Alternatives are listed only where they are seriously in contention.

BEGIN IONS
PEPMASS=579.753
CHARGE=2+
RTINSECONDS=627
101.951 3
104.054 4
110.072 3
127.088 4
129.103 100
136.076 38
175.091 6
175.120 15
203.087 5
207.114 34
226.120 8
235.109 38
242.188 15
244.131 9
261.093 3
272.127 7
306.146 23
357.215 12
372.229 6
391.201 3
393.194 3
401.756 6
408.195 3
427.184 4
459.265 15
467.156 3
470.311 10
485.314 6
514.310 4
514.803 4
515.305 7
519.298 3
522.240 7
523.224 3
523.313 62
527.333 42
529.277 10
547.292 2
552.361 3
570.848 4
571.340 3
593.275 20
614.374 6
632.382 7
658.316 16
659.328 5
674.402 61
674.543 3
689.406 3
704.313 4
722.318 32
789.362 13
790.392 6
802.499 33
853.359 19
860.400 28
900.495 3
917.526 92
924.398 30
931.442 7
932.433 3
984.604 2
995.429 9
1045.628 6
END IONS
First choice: YAAMEAEM[Oxidation]AR (confident, 99%)
Modified residues: oxidation on M8; Molecular formula: C47H75N13O17S2; Calculated mass: 1157.4845 Da; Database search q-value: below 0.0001; Protein: Formiminotransferase-cyclodeaminase protein (DEACI_0866, A0A8S0WLW6); Stretches of unproven order: M8-A9
Matched peaks:
mz,ion
104.054,immonium M
136.076,immonium Y
175.120,y1
207.114,a2
235.109,b2
306.146,b3
393.194,y3
427.184,y7^2
522.240,y4
529.277,y5-CH4SO
593.275,y5
658.316,y6-CH4SO
704.313,y6-H2O
722.318,y6
789.362,y7-CH4SO
853.359,y7
860.400,y8-CH4SO
924.398,y8
995.429,y9
Likely also present: IKDKFGPVVR (2+, m/z 579.86): b2 242.188, b3 357.215, y4 470.311, b4 485.314, y5 527.333, b5 632.382, y6 674.402, b6 689.406, y7 802.499, y8 917.526, y9 1045.628

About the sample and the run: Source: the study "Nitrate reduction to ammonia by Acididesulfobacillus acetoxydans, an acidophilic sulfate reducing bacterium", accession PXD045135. The sample was prepared from Acididesulfobacillus acetoxydans. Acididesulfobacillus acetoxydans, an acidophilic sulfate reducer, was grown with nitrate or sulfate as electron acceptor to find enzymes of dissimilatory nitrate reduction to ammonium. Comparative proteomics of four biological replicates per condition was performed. Experimental condition: strain: DSM 29876; material: cells; medium: anoxic basal medium with glycerol and yeast extract; time: mid-exponential phase; treatment: nitrate as electron acceptor (20 mM nitrate). Peptides were produced with trypsin as the protease. Fragmentation was carried out by HCD, with Orbitrap Exploris 480 as the instrument.